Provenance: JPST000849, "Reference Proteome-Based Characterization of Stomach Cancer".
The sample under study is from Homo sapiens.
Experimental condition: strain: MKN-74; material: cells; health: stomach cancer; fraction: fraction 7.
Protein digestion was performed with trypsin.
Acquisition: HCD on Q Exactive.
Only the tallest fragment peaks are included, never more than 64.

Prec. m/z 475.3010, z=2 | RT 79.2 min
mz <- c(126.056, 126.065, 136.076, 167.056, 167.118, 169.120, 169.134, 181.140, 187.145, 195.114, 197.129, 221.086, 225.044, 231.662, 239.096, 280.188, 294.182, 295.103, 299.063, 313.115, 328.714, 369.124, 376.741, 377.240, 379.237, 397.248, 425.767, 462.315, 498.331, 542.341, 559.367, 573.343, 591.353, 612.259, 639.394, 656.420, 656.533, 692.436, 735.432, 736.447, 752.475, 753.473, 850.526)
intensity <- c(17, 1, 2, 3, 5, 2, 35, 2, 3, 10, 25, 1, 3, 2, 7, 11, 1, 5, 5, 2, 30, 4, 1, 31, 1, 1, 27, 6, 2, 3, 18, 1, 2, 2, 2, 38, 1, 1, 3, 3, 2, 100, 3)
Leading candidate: VPPPPPIAR(+6) (very strong)
Modified residues: a heavy SILAC label on R9 | Chemical formula: C39[13C]6H74N12O10 | Calculated mass: 948.5852 Da | Share of listed intensity explained: 84% | Bond coverage: 6 of 8 | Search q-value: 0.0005 | Precursor neutral mass: 948.587 Da | Order not fixed by the main ion series: P6-A8
What each peak is: 753.473 = y7+, 656.420 = y6+, 169.134 = a2+, 377.240 = y7++, 328.714 = y6++, 425.767 = y8++, 197.129 = b2+, 559.367 = y5+, 280.188 = y5++, 195.114 = internal PP, 462.315 = y4+, 167.118 = internal PP-CO, 736.447 = y7-NH3+, 850.526 = y8+, 542.341 = y5-NH3+, 181.140 = y1+, 639.394 = y6-NH3+, 231.662 = y4++, 294.182 = b3+, 573.343 = internal PPPPIA, 379.237 = internal PPIA